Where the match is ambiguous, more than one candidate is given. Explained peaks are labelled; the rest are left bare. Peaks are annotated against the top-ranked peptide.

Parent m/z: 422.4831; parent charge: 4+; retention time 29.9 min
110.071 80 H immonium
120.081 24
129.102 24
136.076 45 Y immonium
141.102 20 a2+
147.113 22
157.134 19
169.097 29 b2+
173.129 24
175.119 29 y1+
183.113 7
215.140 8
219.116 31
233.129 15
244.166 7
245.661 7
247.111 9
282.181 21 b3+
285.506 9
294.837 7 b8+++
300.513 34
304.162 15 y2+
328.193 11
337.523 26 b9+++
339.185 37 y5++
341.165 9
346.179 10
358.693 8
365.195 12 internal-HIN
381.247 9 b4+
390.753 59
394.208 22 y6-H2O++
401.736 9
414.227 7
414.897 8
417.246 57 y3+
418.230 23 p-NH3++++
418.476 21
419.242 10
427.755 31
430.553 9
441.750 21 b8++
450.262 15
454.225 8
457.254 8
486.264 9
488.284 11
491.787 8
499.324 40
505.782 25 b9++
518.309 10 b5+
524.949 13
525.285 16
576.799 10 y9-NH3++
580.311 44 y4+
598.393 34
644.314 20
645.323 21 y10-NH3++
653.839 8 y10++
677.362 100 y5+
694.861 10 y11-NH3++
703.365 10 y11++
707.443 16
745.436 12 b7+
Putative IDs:
#1 PAIVHINHQPYLER, 99%
Modifications: none
Molecular formula: C77H119N23O20
Calculated mass: 1685.9002 Da
Intensity explained: 53%
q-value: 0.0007
Precursor neutral mass: 1685.903 Da
Cleavage: one end was not made by the enzyme
Stretches of unproven order: P1-A2, I6-N7

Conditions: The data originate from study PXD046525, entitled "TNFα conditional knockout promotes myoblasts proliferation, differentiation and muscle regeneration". The sample originates from Mus musculus. Experimental condition: material: primary myoblasts; genotype: floxed control (Tnf flox); time: 2 days differentiation; extract: nuclear protein fraction. The protein sample was treated with trypsin for digestion. Mass spectrometer Orbitrap Exploris 480, fragmentation HCD.